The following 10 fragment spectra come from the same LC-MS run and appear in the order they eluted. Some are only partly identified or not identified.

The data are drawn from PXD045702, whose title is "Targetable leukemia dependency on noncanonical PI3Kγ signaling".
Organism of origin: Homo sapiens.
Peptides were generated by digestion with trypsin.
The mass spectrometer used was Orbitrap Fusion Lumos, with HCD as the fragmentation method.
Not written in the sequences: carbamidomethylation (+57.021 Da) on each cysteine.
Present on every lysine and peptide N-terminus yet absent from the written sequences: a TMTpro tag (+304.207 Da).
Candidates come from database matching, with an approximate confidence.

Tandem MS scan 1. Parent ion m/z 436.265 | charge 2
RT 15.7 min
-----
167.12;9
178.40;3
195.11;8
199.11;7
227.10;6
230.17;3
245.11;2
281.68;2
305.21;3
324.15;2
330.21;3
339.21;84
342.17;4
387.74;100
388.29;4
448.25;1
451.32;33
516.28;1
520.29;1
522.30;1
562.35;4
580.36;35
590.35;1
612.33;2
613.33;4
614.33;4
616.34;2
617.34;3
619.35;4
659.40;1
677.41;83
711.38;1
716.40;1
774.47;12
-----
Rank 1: unknown

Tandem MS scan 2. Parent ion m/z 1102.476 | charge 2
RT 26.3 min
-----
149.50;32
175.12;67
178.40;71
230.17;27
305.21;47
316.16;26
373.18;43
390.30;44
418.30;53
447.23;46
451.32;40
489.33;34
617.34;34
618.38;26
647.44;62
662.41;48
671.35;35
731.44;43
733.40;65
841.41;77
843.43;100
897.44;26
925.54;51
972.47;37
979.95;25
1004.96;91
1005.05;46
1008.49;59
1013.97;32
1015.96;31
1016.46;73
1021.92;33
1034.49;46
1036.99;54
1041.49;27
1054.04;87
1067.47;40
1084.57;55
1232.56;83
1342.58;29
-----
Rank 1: none found

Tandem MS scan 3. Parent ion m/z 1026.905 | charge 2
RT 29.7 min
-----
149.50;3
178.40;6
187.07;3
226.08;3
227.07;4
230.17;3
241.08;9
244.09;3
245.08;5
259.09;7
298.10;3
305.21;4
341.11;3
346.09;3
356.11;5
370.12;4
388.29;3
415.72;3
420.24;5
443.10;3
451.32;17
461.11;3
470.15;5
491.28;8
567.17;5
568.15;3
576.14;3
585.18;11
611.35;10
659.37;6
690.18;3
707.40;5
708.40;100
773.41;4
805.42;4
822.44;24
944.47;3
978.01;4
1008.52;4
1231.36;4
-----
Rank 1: not identified

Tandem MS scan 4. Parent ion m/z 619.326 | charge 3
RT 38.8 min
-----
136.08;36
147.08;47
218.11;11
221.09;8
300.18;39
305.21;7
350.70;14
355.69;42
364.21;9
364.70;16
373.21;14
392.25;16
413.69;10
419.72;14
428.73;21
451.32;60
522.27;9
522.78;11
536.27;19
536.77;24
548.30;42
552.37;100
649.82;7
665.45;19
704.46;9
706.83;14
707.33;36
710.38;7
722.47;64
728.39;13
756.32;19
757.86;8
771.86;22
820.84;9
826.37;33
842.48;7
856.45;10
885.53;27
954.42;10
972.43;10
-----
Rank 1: none found

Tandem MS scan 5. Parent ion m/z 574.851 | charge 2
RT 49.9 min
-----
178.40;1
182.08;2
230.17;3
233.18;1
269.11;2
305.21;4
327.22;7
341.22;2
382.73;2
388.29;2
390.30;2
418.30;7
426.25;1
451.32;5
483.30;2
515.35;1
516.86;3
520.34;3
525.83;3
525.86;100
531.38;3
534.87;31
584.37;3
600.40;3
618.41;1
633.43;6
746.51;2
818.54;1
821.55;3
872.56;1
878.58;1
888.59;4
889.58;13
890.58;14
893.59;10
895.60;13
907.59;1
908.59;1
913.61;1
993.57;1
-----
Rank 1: no peptide assigned

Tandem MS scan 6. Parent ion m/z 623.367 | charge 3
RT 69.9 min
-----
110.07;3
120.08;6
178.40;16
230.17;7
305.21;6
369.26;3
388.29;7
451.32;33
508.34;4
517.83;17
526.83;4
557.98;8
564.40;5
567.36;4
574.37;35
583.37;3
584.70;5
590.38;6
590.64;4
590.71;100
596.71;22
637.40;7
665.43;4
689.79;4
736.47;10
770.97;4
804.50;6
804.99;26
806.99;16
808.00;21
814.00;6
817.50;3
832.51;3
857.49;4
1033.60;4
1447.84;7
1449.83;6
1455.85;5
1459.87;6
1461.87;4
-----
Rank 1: KLS(ph)DVWK (moderate)
Assignments: 305.21: cleaved tag, 369.26: b1²⁺, 451.32: y1, 517.83: b4-H3PO4²⁺, 567.36: b5-H3PO4²⁺, 590.71: p-H3PO4³⁺, 637.40: y2, 736.47: y3, 1033.60: y6-H3PO4

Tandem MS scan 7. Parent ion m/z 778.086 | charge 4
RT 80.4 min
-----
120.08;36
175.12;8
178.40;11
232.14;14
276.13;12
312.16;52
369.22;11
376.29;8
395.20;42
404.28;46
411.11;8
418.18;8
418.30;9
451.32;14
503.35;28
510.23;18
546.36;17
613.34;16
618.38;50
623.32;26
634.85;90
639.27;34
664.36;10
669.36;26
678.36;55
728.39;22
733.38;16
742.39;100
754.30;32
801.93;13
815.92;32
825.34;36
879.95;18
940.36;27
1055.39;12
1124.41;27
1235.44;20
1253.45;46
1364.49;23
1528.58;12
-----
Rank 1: unknown

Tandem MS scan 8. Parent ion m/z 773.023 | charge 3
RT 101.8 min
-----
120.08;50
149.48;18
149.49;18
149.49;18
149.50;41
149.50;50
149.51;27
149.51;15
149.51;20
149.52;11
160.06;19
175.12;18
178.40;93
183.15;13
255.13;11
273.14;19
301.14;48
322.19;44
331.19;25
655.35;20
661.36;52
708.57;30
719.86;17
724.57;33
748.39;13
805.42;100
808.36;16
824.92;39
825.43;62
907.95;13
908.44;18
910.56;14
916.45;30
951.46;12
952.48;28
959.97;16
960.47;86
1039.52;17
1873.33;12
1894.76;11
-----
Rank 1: none found

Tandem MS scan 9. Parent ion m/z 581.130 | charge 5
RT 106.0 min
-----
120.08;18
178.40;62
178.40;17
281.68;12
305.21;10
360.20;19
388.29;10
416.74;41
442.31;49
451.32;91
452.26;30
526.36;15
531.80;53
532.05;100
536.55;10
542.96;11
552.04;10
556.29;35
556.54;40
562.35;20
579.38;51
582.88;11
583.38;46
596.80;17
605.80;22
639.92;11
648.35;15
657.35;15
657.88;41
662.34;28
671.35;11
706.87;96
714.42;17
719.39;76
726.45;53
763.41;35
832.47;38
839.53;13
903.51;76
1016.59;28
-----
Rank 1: ARPMS(ph)LSTIAILNS(ph)VKK (low); else ARPMSLS(ph)TIAILNS(ph)VKK (very low); else ARPMSLST(ph)IAILNS(ph)VKK (very low)
Assignments (first sequence): 305.21: cleaved tag, 442.31: y2²⁺, 451.32: y1, 526.36: y4-H3PO4²⁺, 583.38: y5-H3PO4²⁺, 605.80: b8-H2O²⁺, 639.92: y6-H3PO4²⁺, 657.88: b10-H3PO4²⁺, 662.34: b9-H2O²⁺, 671.35: b9²⁺, 706.87: b10²⁺, 714.42: b11-H3PO4²⁺, 763.41: b11²⁺
Another precursor seems to contribute: VDEAIALFQK (3+, m/z 581.35): 579.38: y2, 648.35: b3, 719.39: b4, 726.45: y3, 832.47: b5, 839.53: y4, 903.51: b6, 1016.59: b7

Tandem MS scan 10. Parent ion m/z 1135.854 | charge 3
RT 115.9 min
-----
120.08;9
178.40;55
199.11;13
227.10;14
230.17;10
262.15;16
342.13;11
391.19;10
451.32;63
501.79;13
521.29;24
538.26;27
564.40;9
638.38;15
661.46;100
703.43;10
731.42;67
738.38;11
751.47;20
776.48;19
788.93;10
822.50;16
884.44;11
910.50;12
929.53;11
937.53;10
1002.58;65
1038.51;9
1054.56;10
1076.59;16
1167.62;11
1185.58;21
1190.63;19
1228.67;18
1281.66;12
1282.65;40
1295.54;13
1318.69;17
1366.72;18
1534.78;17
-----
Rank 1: none found